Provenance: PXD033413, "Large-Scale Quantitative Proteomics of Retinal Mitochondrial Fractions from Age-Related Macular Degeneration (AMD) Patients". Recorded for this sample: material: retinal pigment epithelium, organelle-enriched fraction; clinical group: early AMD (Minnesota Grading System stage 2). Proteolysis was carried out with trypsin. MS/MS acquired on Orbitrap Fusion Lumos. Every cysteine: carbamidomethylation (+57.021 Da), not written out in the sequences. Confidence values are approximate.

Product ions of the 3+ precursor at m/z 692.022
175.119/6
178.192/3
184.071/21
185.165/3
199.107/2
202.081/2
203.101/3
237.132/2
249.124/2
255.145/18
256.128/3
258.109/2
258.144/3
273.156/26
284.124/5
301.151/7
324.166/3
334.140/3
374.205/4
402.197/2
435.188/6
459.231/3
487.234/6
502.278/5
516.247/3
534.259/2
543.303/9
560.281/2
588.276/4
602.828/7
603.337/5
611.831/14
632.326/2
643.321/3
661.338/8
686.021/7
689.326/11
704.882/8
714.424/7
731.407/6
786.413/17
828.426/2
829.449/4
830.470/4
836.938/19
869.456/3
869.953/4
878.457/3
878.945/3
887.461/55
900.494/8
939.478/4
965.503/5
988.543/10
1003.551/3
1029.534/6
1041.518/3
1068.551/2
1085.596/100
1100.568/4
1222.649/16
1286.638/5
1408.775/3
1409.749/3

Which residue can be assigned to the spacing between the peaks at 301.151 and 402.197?
Taking the difference yields 101.046, in agreement with threonine (T), residue mass 101.048.

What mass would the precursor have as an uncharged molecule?
2073.044 Da, obtained as 3 × (m/z − 1.00728).

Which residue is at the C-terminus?
Arginine, R.

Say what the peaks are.
175.119 → y1
184.071 → b3-H2O
202.081 → b3
203.101 → int(TT)
256.128 → int(PGT)
258.144 → int(GVT)
273.156 → a4
301.151 → b4
324.166 → int(SVH)
374.205 → a5
402.197 → b5
487.234 → int(YSVH)
543.303 → y10²⁺
602.828 → y11-H2O²⁺
611.831 → y11²⁺
686.021 → prec-H2O³⁺
704.882 → y13²⁺
731.407 → y6
786.413 → y14²⁺
828.426 → y15-NH3²⁺
830.470 → y7
836.938 → y15²⁺
878.457 → y16-H2O²⁺
878.945 → y16-NH3²⁺
887.461 → y16²⁺
965.503 → y18²⁺
988.543 → y9
1085.596 → y10
1222.649 → y11

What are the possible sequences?
1. GSGVTTYSVHPGTVQSELVR (prob. 99%)